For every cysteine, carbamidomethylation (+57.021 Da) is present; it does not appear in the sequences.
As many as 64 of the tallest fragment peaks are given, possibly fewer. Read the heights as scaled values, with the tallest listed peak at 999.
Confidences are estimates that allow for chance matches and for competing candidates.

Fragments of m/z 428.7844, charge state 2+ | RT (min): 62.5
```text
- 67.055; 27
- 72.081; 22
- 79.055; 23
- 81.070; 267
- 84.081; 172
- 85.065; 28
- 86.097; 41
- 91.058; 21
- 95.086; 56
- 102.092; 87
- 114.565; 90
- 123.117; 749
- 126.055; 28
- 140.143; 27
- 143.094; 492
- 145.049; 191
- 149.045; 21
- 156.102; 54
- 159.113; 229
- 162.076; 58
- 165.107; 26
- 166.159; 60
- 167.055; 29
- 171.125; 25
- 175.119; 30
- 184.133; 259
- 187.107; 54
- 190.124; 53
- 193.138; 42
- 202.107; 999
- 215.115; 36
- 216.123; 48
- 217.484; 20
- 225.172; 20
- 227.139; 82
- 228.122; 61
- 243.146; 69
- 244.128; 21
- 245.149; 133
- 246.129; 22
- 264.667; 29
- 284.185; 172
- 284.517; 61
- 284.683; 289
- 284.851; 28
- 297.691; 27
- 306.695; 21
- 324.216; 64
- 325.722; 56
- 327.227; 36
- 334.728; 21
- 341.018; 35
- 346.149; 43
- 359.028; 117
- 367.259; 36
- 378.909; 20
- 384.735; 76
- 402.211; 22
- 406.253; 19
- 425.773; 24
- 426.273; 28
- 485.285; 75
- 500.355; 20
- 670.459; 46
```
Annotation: y1+ = 175.119, y4+ = 500.355, y6+ = 670.459, b2+ = 187.107, b3+ = 244.128, a2+ = 159.113, Imm-V = 72.081, Imm-L/I = 86.097
Peptide candidates:
- SVGLLVLR 90%
Mods: none
Monoisotopic mass: 855.5542 Da
Matched intensity: 8%
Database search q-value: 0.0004
Source protein: Sphingomyelin phosphodiesterase 2 (Smpd2, O70572)
Organism: Mus musculus
Order taken from the database: S1-V2, L5-L7

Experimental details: The specimen is from Mus musculus. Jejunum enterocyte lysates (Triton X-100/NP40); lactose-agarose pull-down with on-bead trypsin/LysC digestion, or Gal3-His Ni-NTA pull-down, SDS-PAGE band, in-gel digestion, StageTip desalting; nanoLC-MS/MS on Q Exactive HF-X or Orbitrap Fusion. Experimental condition: strain: C57BL/6; material: jejunum enterocytes. The peptides come from proteins digested with trypsin. Tandem mass spectra were obtained by HCD.